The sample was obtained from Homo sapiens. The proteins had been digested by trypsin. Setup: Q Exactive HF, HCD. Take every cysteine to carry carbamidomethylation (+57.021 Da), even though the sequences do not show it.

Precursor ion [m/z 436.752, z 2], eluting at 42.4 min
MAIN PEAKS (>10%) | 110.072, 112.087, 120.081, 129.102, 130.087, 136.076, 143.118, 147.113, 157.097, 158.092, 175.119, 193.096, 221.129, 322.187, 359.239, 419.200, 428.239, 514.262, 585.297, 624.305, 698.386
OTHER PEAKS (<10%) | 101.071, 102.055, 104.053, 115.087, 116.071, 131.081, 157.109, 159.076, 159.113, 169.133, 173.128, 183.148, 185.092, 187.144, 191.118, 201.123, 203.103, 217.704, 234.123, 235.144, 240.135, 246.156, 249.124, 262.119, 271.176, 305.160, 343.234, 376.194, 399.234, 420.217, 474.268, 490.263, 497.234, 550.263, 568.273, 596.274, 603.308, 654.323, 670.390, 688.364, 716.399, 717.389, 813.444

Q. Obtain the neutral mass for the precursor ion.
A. Mass (neutral) 871.489 Da, computed as (m/z − 1.00728) × 2.

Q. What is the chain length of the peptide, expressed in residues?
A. 7 residues long.

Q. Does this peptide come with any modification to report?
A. No.

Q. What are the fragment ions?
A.
175.119	y1 +R
359.239	y3 +AL
474.268	y4 +D
603.308	y5 +E
716.399	y6 +L
399.234	b3 +RLE
514.262	b4 +D
585.297	b5 +A
698.386	b6 +L
157.109	y1-H2O
158.092	y1-NH3
271.176	y2-NH3
497.234	b4-NH3
249.124	b4-NH3++
568.273	b5-NH3
670.390	a6
428.239	p-NH3++
102.055	immonium E
112.087	immonium R-NH3

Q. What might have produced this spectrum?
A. RLEDALR
Chance of being right: 98%
Not ruled out: -

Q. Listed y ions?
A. y1, y3, y4, y5 and y6.

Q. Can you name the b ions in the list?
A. b3, b4, b5 and b6.